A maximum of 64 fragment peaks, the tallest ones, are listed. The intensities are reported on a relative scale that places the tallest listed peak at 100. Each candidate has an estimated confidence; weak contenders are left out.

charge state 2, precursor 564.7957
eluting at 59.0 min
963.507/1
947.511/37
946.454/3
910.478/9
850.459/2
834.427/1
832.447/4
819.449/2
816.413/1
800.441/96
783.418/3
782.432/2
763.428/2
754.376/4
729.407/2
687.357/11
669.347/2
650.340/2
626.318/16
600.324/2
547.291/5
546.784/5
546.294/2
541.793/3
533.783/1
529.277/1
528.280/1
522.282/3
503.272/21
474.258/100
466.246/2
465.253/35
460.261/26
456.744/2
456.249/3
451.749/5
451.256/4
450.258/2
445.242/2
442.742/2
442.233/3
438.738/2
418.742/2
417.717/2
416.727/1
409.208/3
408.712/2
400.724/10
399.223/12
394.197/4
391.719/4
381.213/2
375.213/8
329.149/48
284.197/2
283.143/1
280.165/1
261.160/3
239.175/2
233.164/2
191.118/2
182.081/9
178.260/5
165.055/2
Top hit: AFRQPSLFY
Probability: 0.99
Also possible: -
Monoisotopic mass: 1127.5764 Da | Intensity explained: 77% | Source protein: Mitogen-activated protein kinase kinase kinase 5 (MAP3K5, Q99683) | Location: 159-167 | Observed mass: 1127.577 Da
Ion assignments:
ion	m/z
b8++	474.258
b7	800.441
y2	329.149
b8	947.511
b8-H2O++	465.253
b4	503.272
y5	626.318
b6	687.357
b7++	400.724
y1	182.081
y7	910.478
b3	375.213
b7-H2O++	391.719
y6	754.376
internal-LF	261.160
y3	442.233
b7-NH3	783.418
b7-H2O	782.432
b5	600.324
internal-LF-CO	233.164
b6-H2O	669.347
a2	191.118
internal-PSLF	445.242
y8++	529.277

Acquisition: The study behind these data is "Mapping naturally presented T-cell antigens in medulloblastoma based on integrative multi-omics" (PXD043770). The sample analysed here came from Homo sapiens. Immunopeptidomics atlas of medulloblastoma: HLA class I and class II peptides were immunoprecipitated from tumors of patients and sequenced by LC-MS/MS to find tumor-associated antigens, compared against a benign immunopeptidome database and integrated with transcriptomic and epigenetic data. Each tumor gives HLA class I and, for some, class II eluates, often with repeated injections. The sample: material: brain tumor tissue; clinical group: medulloblastoma; extract: HLA class I immunoprecipitation (W6/32). No enzymatic digestion preceded the measurement of these peptides. Mass spectrometer Orbitrap Fusion Lumos, fragmentation CID.